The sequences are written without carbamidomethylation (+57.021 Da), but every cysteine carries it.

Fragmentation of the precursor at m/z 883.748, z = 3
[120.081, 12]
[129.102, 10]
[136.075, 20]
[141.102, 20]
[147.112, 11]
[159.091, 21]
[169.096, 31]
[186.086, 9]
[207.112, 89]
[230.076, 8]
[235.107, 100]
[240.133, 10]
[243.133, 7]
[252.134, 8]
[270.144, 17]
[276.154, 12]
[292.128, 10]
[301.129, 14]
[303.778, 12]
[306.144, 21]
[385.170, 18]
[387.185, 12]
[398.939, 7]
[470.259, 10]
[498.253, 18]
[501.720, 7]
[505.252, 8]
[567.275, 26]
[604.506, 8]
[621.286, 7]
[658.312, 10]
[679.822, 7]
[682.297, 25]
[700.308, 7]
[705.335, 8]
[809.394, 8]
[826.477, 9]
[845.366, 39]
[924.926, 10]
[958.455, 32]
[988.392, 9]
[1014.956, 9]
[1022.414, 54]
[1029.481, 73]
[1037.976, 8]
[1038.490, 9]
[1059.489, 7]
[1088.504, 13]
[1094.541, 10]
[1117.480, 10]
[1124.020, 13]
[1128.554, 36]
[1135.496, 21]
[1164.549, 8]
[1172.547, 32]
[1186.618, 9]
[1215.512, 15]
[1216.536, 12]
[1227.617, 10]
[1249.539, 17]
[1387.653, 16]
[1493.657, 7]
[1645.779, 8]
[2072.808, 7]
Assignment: SFAPATDISDKECVVALYDYQEK
Confidence: 0.99
Close rivals: n/a
Formula: C117H177N27O41S; Calculated mass: 2648.2316 Da; Bonds covered: 15 of 22; Neutral mass: 2648.222 Da; Stretches of unproven order: S1-F2, D7-E12, Y20-Q21
Labelled peaks: 147.112 y1 +K; 276.154 y2 +E; 567.275 y4 +YQ; 682.297 y5 +D; 845.366 y6 +Y; 958.455 y7 +L; 1029.481 y8 +A; 1128.554 y9 +V; 1227.617 y10 +V; 1387.653 y11 +C; 1037.976 y17²⁺; 1088.504 y18²⁺ +T; 1124.020 y19²⁺ +A; 1172.547 y20²⁺ +P; 235.107 b2 +SF; 306.144 b3 +A; 129.102 y1-H2O; 387.185 y3-NH3; 207.112 a2; 141.102 int(AP-CO); 169.096 int(AP); 240.133 int(APA); 252.134 int(PAT-H2O); 270.144 int(PAT); 292.128 int(YQ); 385.170 int(PATD); 498.253 int(PATDI); 120.081 imm(F); 136.075 imm(Y)

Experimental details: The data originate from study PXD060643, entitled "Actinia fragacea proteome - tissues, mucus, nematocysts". The specimen is from Actinia fragacea. Conditions of this sample: extract: SDT buffer protein extract, trypsin digest. The protein sample was treated with trypsin for digestion. Tandem mass spectra were obtained on Q Exactive HF by means of HCD fragmentation.